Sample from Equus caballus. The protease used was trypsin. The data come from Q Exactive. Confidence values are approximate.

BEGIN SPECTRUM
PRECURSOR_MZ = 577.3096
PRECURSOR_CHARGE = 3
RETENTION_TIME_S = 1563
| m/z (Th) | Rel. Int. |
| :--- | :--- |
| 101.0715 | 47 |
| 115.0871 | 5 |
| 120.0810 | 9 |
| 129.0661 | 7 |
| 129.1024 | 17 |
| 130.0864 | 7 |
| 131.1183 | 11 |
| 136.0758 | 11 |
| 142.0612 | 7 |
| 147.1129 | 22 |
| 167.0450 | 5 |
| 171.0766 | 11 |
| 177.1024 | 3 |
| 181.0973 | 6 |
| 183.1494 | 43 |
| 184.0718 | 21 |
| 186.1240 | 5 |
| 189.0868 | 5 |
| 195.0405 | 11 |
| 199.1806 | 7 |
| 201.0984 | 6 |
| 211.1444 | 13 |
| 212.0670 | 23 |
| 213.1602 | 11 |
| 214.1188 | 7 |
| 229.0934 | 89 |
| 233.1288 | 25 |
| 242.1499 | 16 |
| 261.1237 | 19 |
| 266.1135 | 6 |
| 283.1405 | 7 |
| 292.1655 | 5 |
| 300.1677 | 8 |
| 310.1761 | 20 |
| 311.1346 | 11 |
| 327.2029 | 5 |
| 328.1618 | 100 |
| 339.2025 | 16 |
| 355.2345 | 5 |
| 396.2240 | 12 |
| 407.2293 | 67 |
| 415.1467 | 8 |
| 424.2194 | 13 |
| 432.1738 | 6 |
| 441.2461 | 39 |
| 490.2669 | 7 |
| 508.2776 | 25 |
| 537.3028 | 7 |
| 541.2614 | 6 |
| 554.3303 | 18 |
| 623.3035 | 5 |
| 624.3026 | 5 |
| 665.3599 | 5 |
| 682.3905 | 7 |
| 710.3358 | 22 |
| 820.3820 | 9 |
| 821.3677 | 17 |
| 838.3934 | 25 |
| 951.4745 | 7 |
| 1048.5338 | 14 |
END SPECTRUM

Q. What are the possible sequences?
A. NNVILQPLQSDTPYK
Assignment confidence: 0.99

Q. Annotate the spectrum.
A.
b3 328.16
b2 229.09
y3 407.23
imm. Q 101.07
int(PL-CO) 183.15
b4 441.25
int(PY-CO) 233.13
y4 508.28
y7 838.39
b2-NH3 212.07
y6 710.34
y1 147.11
y2 310.18
int(PY) 261.12
b5 554.33
y7-NH3 821.37
y1-H2O 129.10
int(LQ) 242.15
int(LQP) 339.20
y9 1048.53
b4-NH3 424.22
int(PL) 211.14
int(VI) 213.16
imm. Y 136.08
b3-NH3 311.13
y7-H2O 820.38
a3 300.17
int(NV) 214.12
b5-NH3 537.30
b6 682.39
y1-NH3 130.09
y8 951.47
y4-H2O 490.27
int(PLQSD) 541.26
a2 201.10
int(QSDT) 432.17
b6-NH3 665.36
y5 623.30
int(NVI) 327.20
y2-H2O 292.17
int(ILQ) 355.23
int(NV-CO) 186.12

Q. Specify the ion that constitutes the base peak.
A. Peak m/z 328.1618 -> b3: the first 3 residues (NNV), charge 1+.